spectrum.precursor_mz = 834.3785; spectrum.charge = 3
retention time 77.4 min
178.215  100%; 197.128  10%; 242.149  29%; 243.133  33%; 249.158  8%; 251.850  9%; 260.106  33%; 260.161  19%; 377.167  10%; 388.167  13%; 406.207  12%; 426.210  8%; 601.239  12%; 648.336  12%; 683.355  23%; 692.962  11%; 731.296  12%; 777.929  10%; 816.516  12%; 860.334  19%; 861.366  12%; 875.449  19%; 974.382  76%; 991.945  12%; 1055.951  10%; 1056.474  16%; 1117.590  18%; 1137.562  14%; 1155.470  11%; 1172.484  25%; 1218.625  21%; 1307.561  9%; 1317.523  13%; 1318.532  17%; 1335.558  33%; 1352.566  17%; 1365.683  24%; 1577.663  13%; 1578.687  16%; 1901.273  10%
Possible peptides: {"MQNHGYENPTYK[+114.0429]YLEQMQI": "99%"}
Modified residues: a diglycine remnant of ubiquitin on K12
Chemical formula: C109H161N29O35S2
Calculated mass: 2500.1151 Da
Intensity explained: 49%
Bond coverage: 9 of 18
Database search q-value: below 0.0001
Stretches of unproven order: M1-Q2, N3-Y6, P9-T10, Y13-E15, Q16-M17, Q18-I19
Ion assignments: b8 = 974.382, b11 = 1335.558, y2-NH3 = 243.133, b2 = 260.106, y2-H2O = 242.149, b10 = 1172.484, y2 = 260.161, b7 = 860.334, b11-NH3 = 1318.532, b12 = 1577.663, int. QMQ = 388.167, b11-H2O = 1317.523, int. YK[+114.0429] = 406.207, b6 = 731.296, b15++ = 991.945, int. K[+114.0429]YLE = 648.336, b10-NH3 = 1155.470

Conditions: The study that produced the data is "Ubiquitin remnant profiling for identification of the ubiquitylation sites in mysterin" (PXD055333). Source organism: Homo sapiens. Conditions of this sample: strain: HEK293T; material: cells; genotype: mysterin RING finger mutant (H4014N) overexpression; extract: K-ε-GG ubiquitin remnant peptide enrichment. Digest: trypsin. Note that the data were acquired on Orbitrap Fusion Lumos with HCD fragmentation.